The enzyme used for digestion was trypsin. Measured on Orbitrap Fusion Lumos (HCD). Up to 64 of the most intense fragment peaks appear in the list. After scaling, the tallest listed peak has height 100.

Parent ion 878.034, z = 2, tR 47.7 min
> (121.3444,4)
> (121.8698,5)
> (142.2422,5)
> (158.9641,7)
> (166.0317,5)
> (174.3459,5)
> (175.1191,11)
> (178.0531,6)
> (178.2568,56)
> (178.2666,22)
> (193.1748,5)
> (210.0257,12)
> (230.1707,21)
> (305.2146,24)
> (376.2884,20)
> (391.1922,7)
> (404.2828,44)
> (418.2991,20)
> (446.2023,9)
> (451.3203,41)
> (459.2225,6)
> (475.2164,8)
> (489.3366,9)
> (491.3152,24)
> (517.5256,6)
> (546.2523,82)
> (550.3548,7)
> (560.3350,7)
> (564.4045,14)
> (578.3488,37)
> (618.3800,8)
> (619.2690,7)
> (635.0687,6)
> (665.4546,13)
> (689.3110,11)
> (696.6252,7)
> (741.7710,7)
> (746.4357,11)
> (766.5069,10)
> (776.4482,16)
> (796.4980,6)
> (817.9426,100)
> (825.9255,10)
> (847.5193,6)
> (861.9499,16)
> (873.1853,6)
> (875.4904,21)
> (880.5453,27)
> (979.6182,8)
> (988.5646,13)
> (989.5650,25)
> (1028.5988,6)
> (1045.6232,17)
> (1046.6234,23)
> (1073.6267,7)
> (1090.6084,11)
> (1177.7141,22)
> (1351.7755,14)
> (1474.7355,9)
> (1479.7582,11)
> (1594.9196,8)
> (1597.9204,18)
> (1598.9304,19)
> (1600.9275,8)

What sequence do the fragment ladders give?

The precursor sits at m/z 878.034 with charge 2+, so the neutral mass is 1754.053 Da.

y ions read from the C-terminal end; the starting point is water plus a proton (19.018):
y1 451.3203: +432.3025 = K(+304.21)
y2 564.4045: +113.0842 = L/I
y3 665.4546: +101.0501 = T
y4 766.5069: +101.0523 = T
y5 880.5453: +114.0384 = N
y6 979.6182: +99.0729 = V
y8 1177.7141: +198.0959 = a gap consistent with P + T
y10 1351.7755: +174.0614 = tentatively S + S
Intact peptide (MH+) less the final y ion: 403.29 = V with the terminal +304.21

b series read N-terminus first; origin at a proton (1.007):
b1 404.2828: +403.2755 = V with the terminal +304.21
b2 491.3152: +87.0324 = S
b3 578.3488: +87.0336 = S
b5 776.4482: +198.0994 = a gap consistent with P + T
b7 989.5650: +213.1168 = a gap consistent with G + R, or N + V
b8 1090.6084: +101.0434 = T
MH+ minus water minus the last b ion: 646.44 = a stretch of undetermined residues

Reading, N- to C-terminus: (+304.21)-VSS{198.0994}VNTTLK(+304.21) (unresolved stretches are given as masses). L is written for L/I.

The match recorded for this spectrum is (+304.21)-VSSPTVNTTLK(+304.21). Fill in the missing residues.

The gap of 198.0994 is PT, calculated 198.100.
Total: 1754.043 Da calculated, 1754.053 Da from the precursor.

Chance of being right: 99%
Fragment annotation: 451.32 -> y1 | 564.40 -> y2 | 665.45 -> y3 | 766.51 -> y4 | 880.55 -> y5 | 979.62 -> y6 | 1177.71 -> y8 | 1351.78 -> y10 | 404.28 -> b1 | 491.32 -> b2 | 578.35 -> b3 | 776.45 -> b5 | 989.57 -> b7 | 1090.61 -> b8 | 560.34 -> b3-H2O | 376.29 -> a1 | 550.35 -> a3 | 305.21 -> whole tag